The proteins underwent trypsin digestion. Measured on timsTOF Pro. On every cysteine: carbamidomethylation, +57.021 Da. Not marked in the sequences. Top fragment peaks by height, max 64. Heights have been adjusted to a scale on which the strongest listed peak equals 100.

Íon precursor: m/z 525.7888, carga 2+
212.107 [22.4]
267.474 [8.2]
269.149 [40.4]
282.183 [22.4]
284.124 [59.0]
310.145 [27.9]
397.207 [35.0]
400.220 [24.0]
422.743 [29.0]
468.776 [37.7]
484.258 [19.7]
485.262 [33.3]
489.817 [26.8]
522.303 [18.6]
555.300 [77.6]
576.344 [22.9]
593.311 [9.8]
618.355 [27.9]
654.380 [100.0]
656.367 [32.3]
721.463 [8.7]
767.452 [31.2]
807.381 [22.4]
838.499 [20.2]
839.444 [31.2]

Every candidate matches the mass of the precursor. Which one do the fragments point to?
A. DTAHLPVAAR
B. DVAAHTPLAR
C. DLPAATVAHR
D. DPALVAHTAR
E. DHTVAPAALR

Answer D: DPALVAHTAR.

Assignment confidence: 99%
Peak assignments: 654.380 -> y6 | 555.300 -> y5 | 284.124 -> b3 | 269.149 -> y5-H2O++ | 397.207 -> b4 | 767.452 -> y7 | 282.183 -> int PAL | 838.499 -> y8 | 484.258 -> y4